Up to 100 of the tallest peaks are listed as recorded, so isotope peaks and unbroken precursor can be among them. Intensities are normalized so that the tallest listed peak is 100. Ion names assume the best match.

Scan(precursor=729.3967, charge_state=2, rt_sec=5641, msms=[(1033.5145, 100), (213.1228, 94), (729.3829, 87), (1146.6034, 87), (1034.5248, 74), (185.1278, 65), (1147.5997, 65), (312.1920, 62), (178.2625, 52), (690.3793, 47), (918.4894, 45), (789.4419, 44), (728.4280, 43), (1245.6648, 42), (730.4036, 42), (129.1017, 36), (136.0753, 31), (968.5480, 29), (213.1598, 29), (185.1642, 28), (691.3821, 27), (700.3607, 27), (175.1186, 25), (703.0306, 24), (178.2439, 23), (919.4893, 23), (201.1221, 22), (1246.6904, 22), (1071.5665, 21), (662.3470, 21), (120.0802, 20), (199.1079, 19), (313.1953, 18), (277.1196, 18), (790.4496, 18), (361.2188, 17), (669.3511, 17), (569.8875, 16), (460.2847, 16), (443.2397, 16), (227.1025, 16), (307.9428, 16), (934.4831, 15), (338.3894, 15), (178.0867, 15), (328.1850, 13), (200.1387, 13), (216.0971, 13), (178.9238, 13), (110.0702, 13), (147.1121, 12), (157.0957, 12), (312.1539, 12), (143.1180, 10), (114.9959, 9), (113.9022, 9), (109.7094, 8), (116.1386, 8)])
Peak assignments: 175.1186: y1+ | 361.2188: y3+ | 460.2847: y4+ | 690.3793: y6+ | 789.4419: y7+ | 918.4894: y8+ | 1033.5145: y9+ | 1146.6034: y10+ | 1245.6648: y11+ | 213.1228: b2+ | 312.1920: b3+ | 669.3511: b6+ | 185.1278: a2+ | 185.1642: int IV-CO | 201.1221: int VT | 213.1598: int IV | 328.1850: int VLD | 313.1953: b3+ 13C | 691.3821: y6+ 13C | 790.4496: y7+ 13C | 919.4893: y8+ 13C | 1034.5248: y9+ 13C | 1147.5997: y10+ 13C
Match: (ac)-GIVLDEVTEVSVR (85%); something else (15%)
Elemental formula: C63H108N16O23
Error: +1.0 ppm
Share of listed intensity explained: 56%
Bond coverage: 9 of 12
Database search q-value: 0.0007

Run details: Sample details: organism: Saccharomyces cerevisiae. The proteins underwent trypsin digestion. The fragments were produced by HCD.